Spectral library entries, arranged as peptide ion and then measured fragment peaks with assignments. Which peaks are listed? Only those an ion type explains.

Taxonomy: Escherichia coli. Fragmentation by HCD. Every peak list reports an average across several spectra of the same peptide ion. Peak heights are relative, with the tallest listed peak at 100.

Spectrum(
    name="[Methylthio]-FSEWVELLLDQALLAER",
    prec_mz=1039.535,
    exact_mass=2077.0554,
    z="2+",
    m_z=np.array([158.092,175.119,217.081,304.161,375.198,488.283,601.365,672.402,677.291,695.301,800.468,806.332,824.340,898.444,915.487,919.419,937.427,1028.574,1031.021,1050.511,1141.661,1254.753,1383.781,1477.712,1482.832]),
    relInt=np.array([5,30,7,22,59,38,23,19,12,36,33,10,35,8,79,10,38,100,7,19,76,44,76,10,20]),
    ann=["y1-NH3","y1","int SE","y2","y3","y4","y5","y6","b5-H2O","b5","y7","b6-H2O","b6","y8-NH3","y8","b7-H2O","b7","y9","parent-NH3²⁺","b8","y10","y11","y12","b12","y13"]
)
Estimated confidence: 99%

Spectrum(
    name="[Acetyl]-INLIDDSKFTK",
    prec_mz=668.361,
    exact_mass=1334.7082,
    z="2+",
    m_z=np.array([120.081,128.107,129.102,130.086,147.113,200.140,228.135,242.150,248.161,252.135,253.117,270.145,341.220,365.219,383.230,395.227,610.354,659.854,725.380,822.396,840.410,953.494,1066.578,1180.612]),
    relInt=np.array([26,63,45,11,24,9,41,9,10,28,6,100,8,10,31,13,13,15,15,7,67,62,45,13]),
    ann=["F immonium","a1","y1-H2O","y1-NH3","y1","int NL-CO","int NL","a2","y2","b2-H2O","b2-NH3","b2","int NLI","b3-H2O","b3","y3","y5","parent-NH3²⁺","y6","y7-H2O","y7","y8","y9","y10"]
)
Estimated confidence: 99%